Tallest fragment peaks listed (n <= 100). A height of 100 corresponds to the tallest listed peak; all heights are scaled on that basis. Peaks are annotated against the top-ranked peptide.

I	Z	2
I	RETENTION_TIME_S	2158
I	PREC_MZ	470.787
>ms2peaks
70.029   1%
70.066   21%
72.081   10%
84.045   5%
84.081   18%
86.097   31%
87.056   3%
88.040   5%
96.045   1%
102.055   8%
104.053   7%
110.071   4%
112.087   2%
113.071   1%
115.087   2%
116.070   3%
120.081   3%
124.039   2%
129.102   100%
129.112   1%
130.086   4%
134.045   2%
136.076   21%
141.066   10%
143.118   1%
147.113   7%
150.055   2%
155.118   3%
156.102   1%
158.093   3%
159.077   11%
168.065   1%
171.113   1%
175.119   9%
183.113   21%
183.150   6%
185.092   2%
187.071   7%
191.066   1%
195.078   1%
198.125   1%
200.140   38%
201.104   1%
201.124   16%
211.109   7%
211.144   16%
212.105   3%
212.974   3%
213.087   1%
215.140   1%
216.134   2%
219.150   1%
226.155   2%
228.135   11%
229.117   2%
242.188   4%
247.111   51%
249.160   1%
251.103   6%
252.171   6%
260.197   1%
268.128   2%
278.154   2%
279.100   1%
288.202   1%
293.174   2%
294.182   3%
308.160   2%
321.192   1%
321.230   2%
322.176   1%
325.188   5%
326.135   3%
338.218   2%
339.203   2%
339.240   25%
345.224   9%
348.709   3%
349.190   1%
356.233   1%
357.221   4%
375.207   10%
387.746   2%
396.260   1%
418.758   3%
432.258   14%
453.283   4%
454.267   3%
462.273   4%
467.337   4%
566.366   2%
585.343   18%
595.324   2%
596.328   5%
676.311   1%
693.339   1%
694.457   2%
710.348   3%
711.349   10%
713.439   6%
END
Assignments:
y2 +PM: 247.111
y3 +K: 375.207
y5 +PI: 585.343
y5(2+): 293.174
y6 +K: 713.439
y6(2+): 357.221
b2 +NL: 228.135
b3 +K: 356.233
b4 +P: 453.283
b5 +I: 566.366
b6 +K: 694.457
b7(2+) +P: 396.260
y6-17(2+): 348.709
b2-17: 211.109
b3-18: 338.218
b3-17: 339.203
b7-17(2+): 387.746
a1: 87.056
a2: 200.140
p-17(2+): 462.273
int. LKP: 339.240
int. KPIK: 467.337
imm P: 70.066
imm K-17: 84.081
imm L/I: 86.097
imm M: 104.053
Proposed sequence: NLKPIKPM, highly likely, 95%
PTMs: none
Calculated mass: 939.5576 Da
Explained intensity: 41%
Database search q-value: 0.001
Protein's organism: Bos taurus
Measured neutral mass: 939.559 Da
Peptide ends: one end was not made by the enzyme
Order taken from the database: N1-L2

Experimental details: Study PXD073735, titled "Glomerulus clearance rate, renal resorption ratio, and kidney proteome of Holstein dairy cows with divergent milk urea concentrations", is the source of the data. Material from Bos taurus was analysed. Recorded for this sample: strain: German Holstein; material: kidney cortex and medulla; medium: total mixed ration, 15% crude protein. Proteins were cut into peptides with trypsin. The mass spectrometer was Q Exactive HF.